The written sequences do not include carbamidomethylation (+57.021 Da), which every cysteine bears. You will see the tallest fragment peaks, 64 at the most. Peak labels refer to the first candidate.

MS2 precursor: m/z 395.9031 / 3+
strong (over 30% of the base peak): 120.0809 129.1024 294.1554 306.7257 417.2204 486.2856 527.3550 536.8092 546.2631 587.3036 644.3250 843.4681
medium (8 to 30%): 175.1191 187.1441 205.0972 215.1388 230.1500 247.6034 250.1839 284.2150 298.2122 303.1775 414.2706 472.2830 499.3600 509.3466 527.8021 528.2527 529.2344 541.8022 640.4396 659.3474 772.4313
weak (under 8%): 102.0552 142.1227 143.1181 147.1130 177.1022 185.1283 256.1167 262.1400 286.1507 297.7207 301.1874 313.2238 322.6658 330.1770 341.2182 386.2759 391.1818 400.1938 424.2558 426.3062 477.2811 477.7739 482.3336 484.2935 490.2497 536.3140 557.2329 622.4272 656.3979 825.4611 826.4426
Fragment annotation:
| m/z | ion |
|---|---|
| 175.1191 | y1 |
| 303.1775 | y2 |
| 417.2204 | y3 |
| 546.2631 | y4 |
| 659.3474 | y5 |
| 330.1770 | y5++ |
| 772.4313 | y6 |
| 843.4681 | y7 |
| 486.2856 | y8++ |
| 536.8092 | y9++ |
| 215.1388 | b2 |
| 414.2706 | b4 |
| 527.3550 | b5 |
| 640.4396 | b6 |
| 286.1507 | y2-NH3 |
| 400.1938 | y3-NH3 |
| 528.2527 | y4-H2O |
| 529.2344 | y4-NH3 |
| 825.4611 | y7-H2O |
| 826.4426 | y7-NH3 |
| 477.2811 | y8-H2O++ |
| 477.7739 | y8-NH3++ |
| 527.8021 | y9-H2O++ |
| 509.3466 | b5-H2O |
| 622.4272 | b6-H2O |
| 187.1441 | a2 |
| 386.2759 | a4 |
| 499.3600 | a5 |
| 185.1283 | AL internal |
| 230.1500 | TK internal |
| 298.2122 | ALL internal |
| 301.1874 | TKA internal |
| 313.2238 | KAL internal |
| 426.3062 | KALL internal |
| 102.0552 | imm(E) |
Proposed peptides: {"LTKALLENQR": "99%"}
Chemical formula: C51H92N16O16
Precursor error: -0.2 ppm
Bond coverage: 9 of 9

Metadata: Recorded for this sample: run type: standard. The method of fragmentation was HCD. Origin: chemical peptide synthesis.